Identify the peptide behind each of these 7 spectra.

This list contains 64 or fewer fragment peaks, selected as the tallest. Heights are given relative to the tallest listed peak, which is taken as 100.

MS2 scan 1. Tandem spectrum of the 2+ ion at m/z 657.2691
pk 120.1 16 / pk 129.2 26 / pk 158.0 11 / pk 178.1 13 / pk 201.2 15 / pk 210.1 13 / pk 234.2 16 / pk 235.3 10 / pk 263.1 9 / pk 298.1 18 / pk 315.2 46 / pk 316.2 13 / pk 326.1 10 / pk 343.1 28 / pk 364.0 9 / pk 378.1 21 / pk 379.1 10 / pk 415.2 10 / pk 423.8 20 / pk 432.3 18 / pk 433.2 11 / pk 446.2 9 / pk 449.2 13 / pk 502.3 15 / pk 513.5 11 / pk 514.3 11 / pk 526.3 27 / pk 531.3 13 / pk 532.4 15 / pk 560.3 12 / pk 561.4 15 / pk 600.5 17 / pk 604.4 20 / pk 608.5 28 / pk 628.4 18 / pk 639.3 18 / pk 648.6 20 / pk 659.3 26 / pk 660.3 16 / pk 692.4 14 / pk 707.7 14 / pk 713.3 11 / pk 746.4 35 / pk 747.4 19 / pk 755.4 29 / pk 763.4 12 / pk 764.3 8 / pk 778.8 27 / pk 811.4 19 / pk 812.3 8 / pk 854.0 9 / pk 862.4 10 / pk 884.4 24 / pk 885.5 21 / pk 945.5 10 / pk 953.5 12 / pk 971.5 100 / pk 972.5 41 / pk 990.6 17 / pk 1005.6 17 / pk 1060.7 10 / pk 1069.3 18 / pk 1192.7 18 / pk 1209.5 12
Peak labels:
| m/z | ion |
|---|---|
| 129.2 | y1-H2O |
| 234.2 | y2 |
| 315.2 | a2 |
| 326.1 | b2-NH3 |
| 343.1 | b2 |
| 526.3 | y4 |
| 648.6 | parent-H2O(2+) |
| 755.4 | y6 |
| 884.4 | y7 |
| 971.5 | y8 |
| 972.5 | y8 M+1 |
First choice: NC[+125.0477]SETQYESK (prob. 0.90)

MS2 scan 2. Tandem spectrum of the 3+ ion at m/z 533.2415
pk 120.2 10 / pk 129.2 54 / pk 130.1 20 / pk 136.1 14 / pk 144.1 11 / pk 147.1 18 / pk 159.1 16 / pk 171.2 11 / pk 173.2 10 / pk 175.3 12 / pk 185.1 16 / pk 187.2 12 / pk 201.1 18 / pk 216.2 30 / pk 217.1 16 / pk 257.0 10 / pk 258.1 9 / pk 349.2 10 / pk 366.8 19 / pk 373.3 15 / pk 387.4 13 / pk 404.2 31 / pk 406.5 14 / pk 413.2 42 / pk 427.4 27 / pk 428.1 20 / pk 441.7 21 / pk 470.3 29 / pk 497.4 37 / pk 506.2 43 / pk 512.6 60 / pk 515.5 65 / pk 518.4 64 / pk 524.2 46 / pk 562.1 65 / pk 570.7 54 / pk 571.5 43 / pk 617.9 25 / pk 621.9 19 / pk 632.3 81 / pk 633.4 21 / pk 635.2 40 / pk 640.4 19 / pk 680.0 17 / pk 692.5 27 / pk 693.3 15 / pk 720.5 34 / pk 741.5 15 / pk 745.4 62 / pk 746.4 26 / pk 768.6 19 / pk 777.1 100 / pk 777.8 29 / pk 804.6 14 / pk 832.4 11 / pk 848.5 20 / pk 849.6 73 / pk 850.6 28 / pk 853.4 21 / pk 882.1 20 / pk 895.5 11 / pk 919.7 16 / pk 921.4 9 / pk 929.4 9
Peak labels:
| m/z | ion |
|---|---|
| 175.3 | y1 |
| 201.1 | a1 |
| 373.3 | y5(2+) |
| 404.2 | y3 |
| 427.4 | b6(2+) |
| 441.7 | y6(2+) |
| 506.2 | y7(2+) |
| 570.7 | y8(2+) |
| 632.3 | y4 |
| 633.4 | y4 M+1 |
| 635.2 | y9(2+) |
| 745.4 | y5 |
| 746.4 | y5 M+1 |
| 853.4 | b6 |
First choice: C[+125.0477]TKEEHLC[+125.0477]TQR (prob. 0.90)

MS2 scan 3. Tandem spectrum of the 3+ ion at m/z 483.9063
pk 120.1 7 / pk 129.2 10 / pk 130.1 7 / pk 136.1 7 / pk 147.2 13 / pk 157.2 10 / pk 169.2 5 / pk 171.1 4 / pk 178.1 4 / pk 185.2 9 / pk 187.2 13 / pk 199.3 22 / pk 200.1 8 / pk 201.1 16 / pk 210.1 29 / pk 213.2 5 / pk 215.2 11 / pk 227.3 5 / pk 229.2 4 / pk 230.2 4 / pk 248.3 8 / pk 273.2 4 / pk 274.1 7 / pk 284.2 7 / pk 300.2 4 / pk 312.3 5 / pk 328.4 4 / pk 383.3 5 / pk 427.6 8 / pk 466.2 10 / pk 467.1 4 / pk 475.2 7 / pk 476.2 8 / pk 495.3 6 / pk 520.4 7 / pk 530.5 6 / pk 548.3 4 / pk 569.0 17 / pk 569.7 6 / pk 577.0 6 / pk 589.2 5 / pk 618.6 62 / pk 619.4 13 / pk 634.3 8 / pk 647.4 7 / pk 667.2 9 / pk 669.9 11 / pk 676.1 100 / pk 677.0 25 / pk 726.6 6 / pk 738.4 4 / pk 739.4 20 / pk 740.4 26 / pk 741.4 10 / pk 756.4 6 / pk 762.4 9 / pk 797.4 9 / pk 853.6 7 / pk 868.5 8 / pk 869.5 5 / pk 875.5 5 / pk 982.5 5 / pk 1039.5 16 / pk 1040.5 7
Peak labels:
| m/z | ion |
|---|---|
| 120.1 | immonium F |
| 129.2 | y1-H2O |
| 147.2 | y1 |
| 187.2 | a2 |
| 215.2 | b2 |
| 248.3 | y2 |
| 476.2 | y3 |
| 495.3 | y7(2+) |
| 569.0 | y8(2+) |
| 589.2 | y4 |
| 618.6 | y9(2+) |
| 676.1 | y10(2+) |
First choice: VDVFREDLC[+125.0477]TK (prob. 0.90)

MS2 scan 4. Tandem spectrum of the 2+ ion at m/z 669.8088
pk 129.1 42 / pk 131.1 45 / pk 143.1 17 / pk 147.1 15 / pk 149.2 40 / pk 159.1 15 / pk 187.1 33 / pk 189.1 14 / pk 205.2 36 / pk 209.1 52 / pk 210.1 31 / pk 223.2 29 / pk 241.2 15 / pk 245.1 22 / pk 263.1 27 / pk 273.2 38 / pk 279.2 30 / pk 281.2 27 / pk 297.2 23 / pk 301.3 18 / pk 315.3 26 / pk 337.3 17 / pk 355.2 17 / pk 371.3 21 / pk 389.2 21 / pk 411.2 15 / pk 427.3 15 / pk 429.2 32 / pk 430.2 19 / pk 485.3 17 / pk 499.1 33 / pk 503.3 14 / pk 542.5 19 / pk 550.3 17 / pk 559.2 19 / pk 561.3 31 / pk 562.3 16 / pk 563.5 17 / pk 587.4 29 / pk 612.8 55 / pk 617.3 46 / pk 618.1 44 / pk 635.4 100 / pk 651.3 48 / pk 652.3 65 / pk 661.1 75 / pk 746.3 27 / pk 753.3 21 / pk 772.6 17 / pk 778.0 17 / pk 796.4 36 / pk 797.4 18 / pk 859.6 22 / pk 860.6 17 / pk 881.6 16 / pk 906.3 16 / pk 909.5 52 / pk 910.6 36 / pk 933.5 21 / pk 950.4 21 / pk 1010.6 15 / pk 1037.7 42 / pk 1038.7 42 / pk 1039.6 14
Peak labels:
| m/z | ion |
|---|---|
| 129.1 | y1-H2O |
| 147.1 | y1 |
| 315.3 | a2 |
| 371.3 | y3-H2O |
| 389.2 | y3 |
| 485.3 | y4-H2O |
| 499.1 | y8(2+) |
| 503.3 | y4 |
| 612.8 | y9(2+) |
| 661.1 | parent-H2O(2+) |
| 746.3 | y6 |
| 859.6 | y7 |
| 950.4 | b7 |
First choice: NC[+125.0477]HLNENIEK (prob. 0.90)

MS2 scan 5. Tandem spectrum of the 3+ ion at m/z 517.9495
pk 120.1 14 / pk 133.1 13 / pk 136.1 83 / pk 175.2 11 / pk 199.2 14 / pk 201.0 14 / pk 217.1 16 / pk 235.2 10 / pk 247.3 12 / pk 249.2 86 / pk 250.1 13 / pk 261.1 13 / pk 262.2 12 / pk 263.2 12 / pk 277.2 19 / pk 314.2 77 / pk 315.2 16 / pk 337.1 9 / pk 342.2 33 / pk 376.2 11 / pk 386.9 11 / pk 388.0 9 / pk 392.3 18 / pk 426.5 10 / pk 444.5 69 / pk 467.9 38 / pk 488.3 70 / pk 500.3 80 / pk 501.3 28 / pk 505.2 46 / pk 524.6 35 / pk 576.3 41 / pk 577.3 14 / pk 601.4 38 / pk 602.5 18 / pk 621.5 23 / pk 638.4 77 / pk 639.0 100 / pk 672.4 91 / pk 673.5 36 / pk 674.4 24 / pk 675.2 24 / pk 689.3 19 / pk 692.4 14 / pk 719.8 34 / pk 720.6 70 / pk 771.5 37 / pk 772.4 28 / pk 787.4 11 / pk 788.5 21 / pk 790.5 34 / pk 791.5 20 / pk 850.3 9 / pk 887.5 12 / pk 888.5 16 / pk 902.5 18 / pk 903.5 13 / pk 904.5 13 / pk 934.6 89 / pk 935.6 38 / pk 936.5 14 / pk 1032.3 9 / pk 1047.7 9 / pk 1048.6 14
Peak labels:
| m/z | ion |
|---|---|
| 136.1 | immonium Y |
| 175.2 | y1 |
| 249.2 | a2 |
| 277.2 | b2 |
| 467.9 | y8(2+) |
| 488.3 | y4 |
| 505.2 | b3 |
| 524.6 | y9(2+) |
| 601.4 | y5 |
| 602.5 | y5 M+1 |
| 638.4 | y10(2+) |
| 672.4 | y6 |
| 673.5 | y6 M+1 |
| 689.3 | b11(2+) |
| 719.8 | y11(2+) |
| 771.5 | y7 |
| 934.6 | y8 |
| 935.6 | y8 M+1 |
| 1047.7 | y9 |
First choice: LYC[+125.0477]IYVAIGQKR (prob. 0.90)

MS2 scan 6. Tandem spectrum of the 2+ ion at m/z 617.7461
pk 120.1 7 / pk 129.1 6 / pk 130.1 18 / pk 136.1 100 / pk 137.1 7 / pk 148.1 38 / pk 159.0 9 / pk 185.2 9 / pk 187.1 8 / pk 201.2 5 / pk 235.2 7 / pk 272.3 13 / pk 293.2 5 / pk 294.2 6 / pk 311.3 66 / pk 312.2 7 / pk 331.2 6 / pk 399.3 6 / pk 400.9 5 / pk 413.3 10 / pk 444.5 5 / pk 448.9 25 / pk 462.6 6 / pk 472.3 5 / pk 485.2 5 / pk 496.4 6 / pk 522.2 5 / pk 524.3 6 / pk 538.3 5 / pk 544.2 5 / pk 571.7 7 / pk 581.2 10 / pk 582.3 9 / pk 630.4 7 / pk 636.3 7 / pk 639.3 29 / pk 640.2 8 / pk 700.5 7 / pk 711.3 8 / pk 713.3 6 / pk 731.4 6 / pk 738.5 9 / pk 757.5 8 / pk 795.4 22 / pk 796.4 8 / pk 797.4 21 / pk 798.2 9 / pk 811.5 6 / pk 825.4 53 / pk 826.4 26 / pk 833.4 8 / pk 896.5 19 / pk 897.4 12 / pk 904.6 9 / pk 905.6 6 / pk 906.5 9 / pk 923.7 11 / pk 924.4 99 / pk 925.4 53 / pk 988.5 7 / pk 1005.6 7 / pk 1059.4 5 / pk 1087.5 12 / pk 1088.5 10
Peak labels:
| m/z | ion |
|---|---|
| 130.1 | y1-H2O |
| 136.1 | immonium Y |
| 148.1 | y1 |
| 159.0 | immonium W |
| 293.2 | y2-H2O |
| 311.3 | y2 |
| 413.3 | b6(2+) |
| 524.3 | b4 |
| 639.3 | b5 |
| 640.2 | b5 M+1 |
| 711.3 | y5 |
| 797.4 | a6 |
| 825.4 | b6 |
| 826.4 | b6 M+1 |
| 896.5 | a7 |
| 906.5 | b7-H2O |
| 924.4 | b7 |
| 925.4 | b7 M+1 |
| 1059.4 | a8 |
| 1087.5 | b8 |
| 1088.5 | b8 M+1 |
First choice: SC[+125.0477]AHDWVYE (prob. 0.90)

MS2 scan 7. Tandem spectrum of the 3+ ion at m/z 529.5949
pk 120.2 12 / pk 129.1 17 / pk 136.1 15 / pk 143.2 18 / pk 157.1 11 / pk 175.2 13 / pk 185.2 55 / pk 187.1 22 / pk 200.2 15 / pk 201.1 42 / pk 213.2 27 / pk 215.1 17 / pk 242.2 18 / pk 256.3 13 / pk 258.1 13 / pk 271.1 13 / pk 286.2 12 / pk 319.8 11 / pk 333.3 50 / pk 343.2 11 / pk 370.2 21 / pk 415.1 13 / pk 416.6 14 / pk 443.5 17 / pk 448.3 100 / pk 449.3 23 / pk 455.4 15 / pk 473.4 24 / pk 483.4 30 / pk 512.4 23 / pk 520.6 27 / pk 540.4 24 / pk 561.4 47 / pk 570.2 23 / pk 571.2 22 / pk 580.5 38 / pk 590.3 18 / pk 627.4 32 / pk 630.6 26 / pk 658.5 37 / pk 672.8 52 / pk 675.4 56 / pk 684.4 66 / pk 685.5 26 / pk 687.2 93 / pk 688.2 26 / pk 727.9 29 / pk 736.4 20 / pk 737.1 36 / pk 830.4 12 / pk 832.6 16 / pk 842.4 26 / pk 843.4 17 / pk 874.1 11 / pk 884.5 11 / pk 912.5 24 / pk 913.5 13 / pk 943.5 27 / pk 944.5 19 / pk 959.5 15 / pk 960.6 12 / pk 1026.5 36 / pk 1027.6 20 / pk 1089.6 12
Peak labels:
| m/z | ion |
|---|---|
| 136.1 | b2(2+) |
| 157.1 | y1-H2O |
| 175.2 | y1 |
| 242.2 | b4(2+) |
| 271.1 | b2 or b5(2+) |
| 333.3 | y3 |
| 370.2 | b3 |
| 448.3 | y4 |
| 449.3 | y4 M+1 |
| 483.4 | b4 |
| 512.4 | a5 |
| 540.4 | b5 |
| 561.4 | y5 |
| 570.2 | b10(2+) |
| 627.4 | b6 |
| 675.4 | y6 |
| 684.4 | b7 |
| 685.5 | b7 M+1 |
| 737.1 | y13(2+) |
| 912.5 | b8 |
| 913.5 | b8 M+1 |
| 943.5 | y8-NH3 |
| 944.5 | y8-NH3 M+1 |
| 1026.5 | b9 |
| 1027.6 | b9 M+1 |
First choice: NRVIGSGC[+125.0477]NLDSAR (prob. 0.90)

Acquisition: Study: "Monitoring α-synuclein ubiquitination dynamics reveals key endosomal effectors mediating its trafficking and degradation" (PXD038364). Biological source: Homo sapiens. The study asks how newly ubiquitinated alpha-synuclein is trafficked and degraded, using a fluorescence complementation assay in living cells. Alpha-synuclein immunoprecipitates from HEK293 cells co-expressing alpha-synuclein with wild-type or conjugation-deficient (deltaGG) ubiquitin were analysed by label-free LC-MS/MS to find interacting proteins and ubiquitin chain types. Proteolysis was carried out with trypsin. Expect fragment mass errors of up to 0.5 m/z.